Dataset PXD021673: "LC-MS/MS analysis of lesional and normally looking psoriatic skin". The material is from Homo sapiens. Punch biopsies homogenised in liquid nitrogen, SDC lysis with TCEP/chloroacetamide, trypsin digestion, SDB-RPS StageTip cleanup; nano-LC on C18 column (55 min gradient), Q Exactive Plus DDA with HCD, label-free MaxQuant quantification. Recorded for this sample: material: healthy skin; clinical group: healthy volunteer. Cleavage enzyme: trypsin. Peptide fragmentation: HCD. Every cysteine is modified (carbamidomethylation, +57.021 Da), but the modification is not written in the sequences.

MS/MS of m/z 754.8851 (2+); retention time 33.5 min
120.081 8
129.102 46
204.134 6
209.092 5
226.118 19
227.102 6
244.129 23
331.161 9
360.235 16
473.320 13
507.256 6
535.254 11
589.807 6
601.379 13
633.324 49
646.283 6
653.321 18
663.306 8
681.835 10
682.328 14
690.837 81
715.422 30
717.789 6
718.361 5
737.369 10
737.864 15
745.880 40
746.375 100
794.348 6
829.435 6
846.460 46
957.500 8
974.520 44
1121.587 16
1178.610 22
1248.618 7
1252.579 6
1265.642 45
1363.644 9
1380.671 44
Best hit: KDSGFQMNQLRGK
ID confidence: 99%
Alternative assignments: none close
Precursor mass error: -0.6 ppm
Backbone bonds with an ion: 12 of 12
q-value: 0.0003
Measured neutral mass: 1507.756 Da
Residues whose order the peaks leave open: none
Matched peaks:
120.081	Imm-F
129.102	y1-H2O
204.134	y2
226.118	b2-H2O
227.102	b2-NH3
244.129	b2
331.161	b3
360.235	y3
473.320	y4
507.256	a5
535.254	b5
589.807	y10^2+
601.379	y5
633.324	y11^2+
646.283	b6-NH3
653.321	b11^2+
663.306	b6
681.835	b12^2+
682.328	y12-NH3^2+
690.837	y12^2+
715.422	y6
745.880	prec-H2O^2+
746.375	prec-NH3^2+
794.348	b7
829.435	y7-NH3
846.460	y7
957.500	y8-NH3
974.520	y8
1121.587	y9
1178.610	y10
1248.618	y11-NH3
1265.642	y11
1363.644	y12-NH3
1380.671	y12